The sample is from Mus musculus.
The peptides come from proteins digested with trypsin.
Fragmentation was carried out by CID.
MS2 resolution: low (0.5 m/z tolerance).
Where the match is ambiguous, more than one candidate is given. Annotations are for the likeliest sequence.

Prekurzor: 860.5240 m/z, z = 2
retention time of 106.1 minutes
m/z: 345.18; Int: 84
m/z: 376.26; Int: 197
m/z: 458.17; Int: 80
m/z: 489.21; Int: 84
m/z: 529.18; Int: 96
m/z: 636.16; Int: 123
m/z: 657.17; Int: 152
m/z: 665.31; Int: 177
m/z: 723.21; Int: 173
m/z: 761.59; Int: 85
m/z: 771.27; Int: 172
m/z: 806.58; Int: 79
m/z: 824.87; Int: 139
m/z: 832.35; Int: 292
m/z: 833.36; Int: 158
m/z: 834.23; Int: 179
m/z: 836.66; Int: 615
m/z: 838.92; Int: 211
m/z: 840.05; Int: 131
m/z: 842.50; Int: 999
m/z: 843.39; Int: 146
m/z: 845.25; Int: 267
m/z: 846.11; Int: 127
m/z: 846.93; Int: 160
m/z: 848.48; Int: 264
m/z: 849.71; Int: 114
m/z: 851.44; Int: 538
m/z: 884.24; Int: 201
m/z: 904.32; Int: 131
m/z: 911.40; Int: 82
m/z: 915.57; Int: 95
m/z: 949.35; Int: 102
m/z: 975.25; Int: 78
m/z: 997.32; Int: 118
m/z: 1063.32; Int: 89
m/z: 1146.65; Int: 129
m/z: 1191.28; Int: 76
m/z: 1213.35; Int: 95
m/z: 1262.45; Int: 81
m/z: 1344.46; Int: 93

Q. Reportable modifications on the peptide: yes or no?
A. The answer is yes: a TMT 6/10/11-plex tag on the N-terminus and a TMT 6/10/11-plex tag on K11.

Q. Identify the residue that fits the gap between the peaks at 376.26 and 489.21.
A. Measured gap 112.95 versus residue mass 113.08: a match to leucine or isoleucine (L/I).

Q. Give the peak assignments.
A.
376.26 → y1 +K[TMT6plex]
489.21 → y2 +L
636.16 → y3 +F
723.21 → y4 +S
836.66 → y5 +L
949.35 → y6 +I
1063.32 → y7 +N
1191.28 → y8 +Q
1262.45 → y9 +A
345.18 → b1 +[TMT6plex]-D
458.17 → b2 +I
529.18 → b3 +A
657.17 → b4 +Q
771.27 → b5 +N
884.24 → b6 +I
997.32 → b7 +L
1344.46 → b10 +SFL
1213.35 → b9-H2O
851.44 → parent-H2O++

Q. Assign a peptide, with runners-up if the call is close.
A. [TMT6plex]-DIAQNILSFLK[TMT6plex]
P(correct): 99%
Close rivals: none

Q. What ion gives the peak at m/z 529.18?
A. mz=529.18; ion=b3; description=the first 3 residues (DIA), charge 1+

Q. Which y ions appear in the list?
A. y1, y2, y3, y4, y5, y6, y7, y8 and y9.

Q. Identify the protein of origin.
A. Erythroid differentiation-related factor 1 (Edrf1, Q6GQV7), residues 401 to 411.

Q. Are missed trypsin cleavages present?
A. None present.